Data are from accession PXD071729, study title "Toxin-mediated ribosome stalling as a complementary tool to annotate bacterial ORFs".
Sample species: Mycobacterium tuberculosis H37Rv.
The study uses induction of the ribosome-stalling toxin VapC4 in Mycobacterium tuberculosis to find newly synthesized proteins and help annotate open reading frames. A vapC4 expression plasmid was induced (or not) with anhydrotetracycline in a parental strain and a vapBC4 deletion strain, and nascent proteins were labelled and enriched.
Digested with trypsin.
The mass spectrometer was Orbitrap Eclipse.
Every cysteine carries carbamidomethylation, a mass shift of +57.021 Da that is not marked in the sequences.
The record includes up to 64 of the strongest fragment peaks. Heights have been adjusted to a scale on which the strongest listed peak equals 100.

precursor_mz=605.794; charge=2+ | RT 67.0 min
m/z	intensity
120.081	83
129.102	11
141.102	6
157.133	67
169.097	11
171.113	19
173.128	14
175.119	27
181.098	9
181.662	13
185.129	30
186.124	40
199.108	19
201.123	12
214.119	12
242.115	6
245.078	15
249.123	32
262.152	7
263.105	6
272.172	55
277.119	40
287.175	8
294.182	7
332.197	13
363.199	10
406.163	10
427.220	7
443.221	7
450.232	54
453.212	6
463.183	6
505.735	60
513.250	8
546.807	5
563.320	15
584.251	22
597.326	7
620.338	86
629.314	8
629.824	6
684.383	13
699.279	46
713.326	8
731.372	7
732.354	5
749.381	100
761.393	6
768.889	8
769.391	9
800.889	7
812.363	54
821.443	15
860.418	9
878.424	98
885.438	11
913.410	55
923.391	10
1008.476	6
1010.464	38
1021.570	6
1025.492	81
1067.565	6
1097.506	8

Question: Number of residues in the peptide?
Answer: 10 amino acid residues.

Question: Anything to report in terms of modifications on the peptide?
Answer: No, there is none to report.

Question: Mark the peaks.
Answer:
y1 +R: 175.12
y3 +YD: 453.21
y4 +M: 584.25
y5 +D: 699.28
y6 +I: 812.36
y7 +T: 913.41
y8 +P: 1010.46
y8++: 505.74
y9 +S: 1097.51
b2 +LS: 201.12
a2: 173.13
PTID internal: 427.22

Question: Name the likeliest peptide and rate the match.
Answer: LSPTIDMYDR
Probability correct: 0.99
Other possibilities: none